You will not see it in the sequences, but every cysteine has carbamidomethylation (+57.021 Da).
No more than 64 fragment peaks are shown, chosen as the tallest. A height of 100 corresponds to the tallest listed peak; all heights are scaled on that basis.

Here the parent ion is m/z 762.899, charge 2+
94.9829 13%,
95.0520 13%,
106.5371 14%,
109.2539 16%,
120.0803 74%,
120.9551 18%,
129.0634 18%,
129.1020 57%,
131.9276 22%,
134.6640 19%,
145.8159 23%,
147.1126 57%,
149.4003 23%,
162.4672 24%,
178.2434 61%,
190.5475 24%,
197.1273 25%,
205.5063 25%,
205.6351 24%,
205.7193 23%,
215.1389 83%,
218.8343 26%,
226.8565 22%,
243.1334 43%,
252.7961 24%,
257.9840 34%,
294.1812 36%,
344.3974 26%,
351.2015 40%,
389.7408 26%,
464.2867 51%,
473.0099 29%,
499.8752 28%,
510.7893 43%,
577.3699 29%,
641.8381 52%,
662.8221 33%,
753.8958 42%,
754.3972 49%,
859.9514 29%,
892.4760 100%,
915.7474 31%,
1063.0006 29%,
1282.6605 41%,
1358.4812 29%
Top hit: ELFDKADEILGFK (99%)
Intensity explained: 51%
Backbone bonds with an ion: 8 of 12
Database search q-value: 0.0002
Precursor neutral mass: 1523.783 Da
Order not shown by the fragments: E1-L2, F3-D4, A6-E8
Explained peaks:
94.9829 13% none,
95.0520 13% none,
106.5371 14% none,
109.2539 16% none,
120.0803 74% imm F,
120.9551 18% none,
129.0634 18% none,
129.1020 57% y1-H2O,
131.9276 22% none,
134.6640 19% none,
145.8159 23% none,
147.1126 57% y1,
149.4003 23% none,
162.4672 24% none,
178.2434 61% none,
190.5475 24% none,
197.1273 25% none,
205.5063 25% none,
205.6351 24% none,
205.7193 23% none,
215.1389 83% a2,
218.8343 26% none,
226.8565 22% none,
243.1334 43% b2,
252.7961 24% none,
257.9840 34% none,
294.1812 36% y2,
344.3974 26% none,
351.2015 40% y3,
389.7408 26% none,
464.2867 51% y4,
473.0099 29% none,
499.8752 28% none,
510.7893 43% y9 2+,
577.3699 29% y5,
641.8381 52% y11 2+,
662.8221 33% none,
753.8958 42% p-H2O 2+,
754.3972 49% p-H2O 2+ iso1,
859.9514 29% none,
892.4760 100% y8,
915.7474 31% none,
1063.0006 29% none,
1282.6605 41% y11,
1358.4812 29% none

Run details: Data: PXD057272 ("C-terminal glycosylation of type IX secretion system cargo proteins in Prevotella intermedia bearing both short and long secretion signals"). The analysed material came from Prevotella intermedia ATCC 25611 = DSM 20706. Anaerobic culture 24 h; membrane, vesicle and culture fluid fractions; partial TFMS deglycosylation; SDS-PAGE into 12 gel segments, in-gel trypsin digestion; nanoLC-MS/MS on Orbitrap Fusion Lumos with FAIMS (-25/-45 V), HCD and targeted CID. The digest was prepared with trypsin. Data acquired on Orbitrap Fusion Lumos.